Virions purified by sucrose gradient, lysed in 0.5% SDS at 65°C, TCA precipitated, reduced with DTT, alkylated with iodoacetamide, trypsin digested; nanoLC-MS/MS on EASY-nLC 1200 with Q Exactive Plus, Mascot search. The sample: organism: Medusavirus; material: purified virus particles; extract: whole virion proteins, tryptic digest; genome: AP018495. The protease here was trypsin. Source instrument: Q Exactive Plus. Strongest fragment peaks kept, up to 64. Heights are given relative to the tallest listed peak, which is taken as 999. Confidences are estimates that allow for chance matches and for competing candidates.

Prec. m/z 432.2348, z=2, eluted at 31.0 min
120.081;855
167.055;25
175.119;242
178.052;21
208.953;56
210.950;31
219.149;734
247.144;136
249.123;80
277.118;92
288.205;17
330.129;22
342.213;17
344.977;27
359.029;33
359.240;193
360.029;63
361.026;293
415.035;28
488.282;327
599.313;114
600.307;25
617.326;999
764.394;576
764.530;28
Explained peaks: {"imm(F)": 120.081, "y1": 175.119, "a2": 219.149, "b2": 247.144, "internal FE-CO": 249.123, "internal FE": 277.118, "y2": 288.205, "internal EEA": 330.129, "y3-NH3": 342.213, "y3": 359.240, "y4": 488.282, "y5-H2O": 599.313, "y5": 617.326, "y6": 764.394}
Suggested sequence: VFEEAIR
Estimated confidence: very strong, 99%
Other contenders: none
Modifications: none
Formula: C39H62N10O12
Mass error: +0.2 ppm
Intensity explained: 87%
Bonds covered: 6 of 6
Observed mass: 862.455 Da
Residues whose order the peaks leave open: none